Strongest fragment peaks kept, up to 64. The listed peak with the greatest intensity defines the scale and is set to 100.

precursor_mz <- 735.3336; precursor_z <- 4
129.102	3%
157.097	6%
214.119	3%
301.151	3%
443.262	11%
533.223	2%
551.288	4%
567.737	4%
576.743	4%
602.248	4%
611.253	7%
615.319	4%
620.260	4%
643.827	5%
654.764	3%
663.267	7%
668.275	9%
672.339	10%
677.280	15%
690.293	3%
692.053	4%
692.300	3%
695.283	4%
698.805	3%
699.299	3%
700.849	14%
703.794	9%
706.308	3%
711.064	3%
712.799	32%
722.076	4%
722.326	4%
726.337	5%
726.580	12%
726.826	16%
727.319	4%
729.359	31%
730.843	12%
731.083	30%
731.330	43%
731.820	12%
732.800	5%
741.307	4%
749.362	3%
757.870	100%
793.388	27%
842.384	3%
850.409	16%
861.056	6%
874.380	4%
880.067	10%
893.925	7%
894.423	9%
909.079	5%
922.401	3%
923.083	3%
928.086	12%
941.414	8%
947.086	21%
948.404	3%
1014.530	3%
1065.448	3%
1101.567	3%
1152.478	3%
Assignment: VGGSGGGGHGGGGGGGSSNAGGGGGGASGGGANSKPAQK
Confidence: 90%
Mods: none | Monoisotopic mass: 2937.3058 Da | Measured neutral mass: 2937.305 Da | Order taken from the database: G6-G16, G26-A27, G29-K35, P36-K39
Assigned peaks:
129.102	3% <a2>
157.097	6% <b2>
214.119	3% <b3>
301.151	3% <b4>
443.262	11% <y4>
533.223	2% <b16(2+)>
551.288	4% <y12(2+)>
567.737	4% <b17-18(2+)>
576.743	4% <b17(2+)>
602.248	4% <none>
611.253	7% <b18-18(2+)>
615.319	4% <y14(2+)>
620.260	4% <b18(2+)>
643.827	5% <y15(2+)>
654.764	3% <none>
663.267	7% <none>
668.275	9% <b19-18(2+)>
672.339	10% <y16(2+)>
677.280	15% <b19(2+)>
690.293	3% <none>
692.053	4% <none>
692.300	3% <none>
695.283	4% <none>
698.805	3% <none>
699.299	3% <none>
700.849	14% <y17(2+)>
703.794	9% <b20-18(2+)>
706.308	3% <none>
711.064	3% <none>
712.799	32% <b20(2+)>
722.076	4% <none>
722.326	4% <none>
726.337	5% <none>
726.580	12% <none>
726.826	16% <none>
727.319	4% <none>
729.359	31% <y18(2+)>
730.843	12% <none>
731.083	30% <precursor-17(4+)>
731.330	43% <precursor-17(4+)+i>
731.820	12% <none>
732.800	5% <b21-17(2+)>
741.307	4% <b21(2+)>
749.362	3% <y19-17(2+)>
757.870	100% <y19(2+)>
793.388	27% <y20(2+)>
842.384	3% <none>
850.409	16% <y21(2+)>
861.056	6% <y34(3+)>
874.380	4% <none>
880.067	10% <y35(3+)>
893.925	7% <y22(2+)>
894.423	9% <y22(2+)+i>
909.079	5% <y36(3+)>
922.401	3% <none>
923.083	3% <none>
928.086	12% <y37(3+)>
941.414	8% <none>
947.086	21% <y38(3+)>
948.404	3% <none>
1014.530	3% <y11>
1065.448	3% <b16>
1101.567	3% <y12>
1152.478	3% <b17>

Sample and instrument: Experimental condition: run type: standard. Note that fragmentation was by HCD. These are synthetic peptides, not a digest.